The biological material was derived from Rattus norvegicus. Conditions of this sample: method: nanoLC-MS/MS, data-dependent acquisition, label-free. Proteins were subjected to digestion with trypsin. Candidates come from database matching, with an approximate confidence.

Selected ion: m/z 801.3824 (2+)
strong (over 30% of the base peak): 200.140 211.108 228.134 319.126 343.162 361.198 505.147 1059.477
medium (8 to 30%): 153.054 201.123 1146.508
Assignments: {"y2": 361.198, "y9": 1059.477, "y10": 1146.508, "b2": 228.134, "b3": 343.162, "b2-NH3": 211.108, "a2": 200.140, "internal IS": 201.123}
Match: NLDISPSEVNGDWR
Confidence in the match: fairly high
Other possibilities: none
Formula: C68H104N20O25 | Monoisotopic mass: 1600.7481 Da | Matched intensity: 70% | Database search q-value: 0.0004 | Source protein: Odorant-binding protein (Obp1f, P08937) | Location: 20-33 | Neutral mass: 1600.750 Da | Residues whose order the peaks leave open: N1-L2, P6-D12, W13-R14